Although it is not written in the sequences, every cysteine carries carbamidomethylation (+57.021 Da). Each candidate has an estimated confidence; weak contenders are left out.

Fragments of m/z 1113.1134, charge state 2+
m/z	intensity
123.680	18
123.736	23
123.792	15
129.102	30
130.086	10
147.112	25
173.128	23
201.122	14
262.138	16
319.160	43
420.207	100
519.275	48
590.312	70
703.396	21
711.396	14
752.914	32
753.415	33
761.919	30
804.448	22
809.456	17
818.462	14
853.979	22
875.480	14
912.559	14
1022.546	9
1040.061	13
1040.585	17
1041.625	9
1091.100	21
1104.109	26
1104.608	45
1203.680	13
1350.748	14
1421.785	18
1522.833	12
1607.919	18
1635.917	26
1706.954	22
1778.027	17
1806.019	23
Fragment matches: 147.11 y_1+, 262.14 y_2+, 319.16 y_3+, 420.21 y_4+, 519.28 y_5+, 590.31 y_6+, 703.40 y_7+, 804.45 y_8+, 875.48 y_9+, 1022.55 y_10+, 201.12 b_2+, 912.56 b_8+, 1203.68 b_10+, 1350.75 b_11+, 1421.79 b_12+, 711.40 b_12++, 1522.83 b_13+, 761.92 b_13++, 1635.92 b_14+, 818.46 b_14++, 1706.95 b_15+, 853.98 b_15++, 1806.02 b_16+, 1040.06 b_19++, 129.10 y_1-H2O+, 130.09 y_1-NH3+, 752.91 b_13-H2O++, 809.46 b_14-H2O++, 173.13 a_2+, 1607.92 a_14+, 1778.03 a_16+, 1104.11 precursor-H2O++, 1104.61 precursor-NH3++, 753.42 b_13-H2O++ M+1
Potential peptides: {"TVNTKRVIQYFATIAVTGDK": "99%"}
PTMs: none
Molecular formula: C100H165N27O30
Calculated mass: 2224.2216 Da
Error: -4.2 ppm
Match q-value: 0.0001

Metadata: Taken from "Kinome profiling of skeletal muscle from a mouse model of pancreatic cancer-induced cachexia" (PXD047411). The sample comes from Mus musculus. Sample details: strain: C57BL/6J; material: quadriceps muscle; extract: multiplexed kinase inhibitor bead enrichment. Digest: trypsin. Instrument used: Q Exactive HF. Fragmentation used: HCD.